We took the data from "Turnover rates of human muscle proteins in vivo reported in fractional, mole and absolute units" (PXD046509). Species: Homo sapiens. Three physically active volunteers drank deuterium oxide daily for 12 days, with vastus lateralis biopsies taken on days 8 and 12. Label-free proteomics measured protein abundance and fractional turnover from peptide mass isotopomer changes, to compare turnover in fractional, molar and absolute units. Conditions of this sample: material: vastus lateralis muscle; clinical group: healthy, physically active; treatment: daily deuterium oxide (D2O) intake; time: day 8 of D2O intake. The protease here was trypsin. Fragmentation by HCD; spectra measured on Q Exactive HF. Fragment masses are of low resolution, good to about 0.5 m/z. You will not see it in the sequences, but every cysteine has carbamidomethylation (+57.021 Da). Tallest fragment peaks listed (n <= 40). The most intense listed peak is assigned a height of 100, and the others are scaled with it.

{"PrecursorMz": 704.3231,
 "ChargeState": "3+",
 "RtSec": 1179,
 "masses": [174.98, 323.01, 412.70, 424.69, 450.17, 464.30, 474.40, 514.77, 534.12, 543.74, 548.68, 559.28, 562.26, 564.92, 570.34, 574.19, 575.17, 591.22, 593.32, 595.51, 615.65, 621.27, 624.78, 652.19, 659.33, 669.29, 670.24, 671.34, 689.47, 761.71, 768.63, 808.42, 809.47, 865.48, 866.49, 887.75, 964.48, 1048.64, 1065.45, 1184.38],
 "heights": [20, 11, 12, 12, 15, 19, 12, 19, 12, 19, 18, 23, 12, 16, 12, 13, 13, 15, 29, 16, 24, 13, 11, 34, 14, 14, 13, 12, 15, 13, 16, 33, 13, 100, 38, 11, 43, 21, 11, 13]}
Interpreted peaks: {"464.30": "y4", "593.32": "y5 +E", "808.42": "y7 +SQ", "865.48": "y8 +G", "964.48": "y9 +V", "1065.45": "y10 +T", "559.28": "b5", "574.19": "b10(2+)", "652.19": "b12(2+) +VG", "669.29": "b6-H2O", "514.77": "b9-H2O(2+)", "809.47": "y7+i", "866.49": "y8+i"}
Candidate peptides:
1. KEDGEKEETTVGSQEMTGR: 90%
Modifications: none
Formula: C83H139N25O37S
Mass error: -0.5 ppm
Explained intensity: 50%
Backbone bonds with an ion: 7 of 18
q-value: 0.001
Species: Homo sapiens